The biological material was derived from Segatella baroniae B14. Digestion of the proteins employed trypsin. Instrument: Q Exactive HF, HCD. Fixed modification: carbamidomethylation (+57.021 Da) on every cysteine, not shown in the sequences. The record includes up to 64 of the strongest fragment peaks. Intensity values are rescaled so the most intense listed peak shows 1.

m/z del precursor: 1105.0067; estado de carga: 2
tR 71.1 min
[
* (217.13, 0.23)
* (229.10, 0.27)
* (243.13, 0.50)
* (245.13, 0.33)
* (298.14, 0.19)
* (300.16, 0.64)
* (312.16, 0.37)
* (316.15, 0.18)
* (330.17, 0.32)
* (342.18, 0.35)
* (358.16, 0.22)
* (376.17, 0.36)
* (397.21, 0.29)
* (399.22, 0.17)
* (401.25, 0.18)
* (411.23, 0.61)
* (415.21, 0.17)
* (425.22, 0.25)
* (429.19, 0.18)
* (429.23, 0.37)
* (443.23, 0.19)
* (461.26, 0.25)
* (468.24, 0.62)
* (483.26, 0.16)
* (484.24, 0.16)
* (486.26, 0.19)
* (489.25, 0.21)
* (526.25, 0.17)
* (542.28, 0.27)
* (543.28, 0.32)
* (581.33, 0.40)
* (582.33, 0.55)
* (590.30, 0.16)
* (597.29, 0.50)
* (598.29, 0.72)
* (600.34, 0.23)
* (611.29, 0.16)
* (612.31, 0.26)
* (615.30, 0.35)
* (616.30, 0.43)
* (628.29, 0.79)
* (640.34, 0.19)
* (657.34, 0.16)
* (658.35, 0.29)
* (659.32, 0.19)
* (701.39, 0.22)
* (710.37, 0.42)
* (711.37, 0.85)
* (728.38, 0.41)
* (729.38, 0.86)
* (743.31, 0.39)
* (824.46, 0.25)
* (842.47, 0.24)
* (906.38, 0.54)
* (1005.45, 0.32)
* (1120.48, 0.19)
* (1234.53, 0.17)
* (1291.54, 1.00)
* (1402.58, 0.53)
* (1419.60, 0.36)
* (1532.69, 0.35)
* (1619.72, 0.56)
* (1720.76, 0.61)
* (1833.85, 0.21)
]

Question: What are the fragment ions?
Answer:
397.21,y3 +SYK
484.24,y4 +S
628.29,y6 +GS
906.38,y8 +YD
1005.45,y9 +V
1120.48,y10 +D
1234.53,y11 +N
1291.54,y12 +G
1419.60,y13 +Q
1532.69,y14 +L
1619.72,y15 +S
1720.76,y16 +T
1833.85,y17 +L
245.13,b2 +FP
376.17,b3 +M
489.25,b4 +L
590.30,b5 +T
1402.58,y13-NH3
358.16,b3-H2O
659.32,b6-H2O
217.13,a2
461.26,a4
342.18,int PML
443.23,int PMLT

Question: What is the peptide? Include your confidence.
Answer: FPMLTSLQGNDVYDGSSSYK
P(correct): 0.99

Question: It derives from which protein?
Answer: Pectate lyase/Amb allergen (PBR_2104, D8DY66), residues 439 to 458.

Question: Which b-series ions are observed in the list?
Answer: b2, b3, b4 and b5.

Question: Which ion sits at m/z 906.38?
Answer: You are looking at y8 at m/z 906.38, which corresponds to the last 8 residues (YDGSSSYK), charge 1+.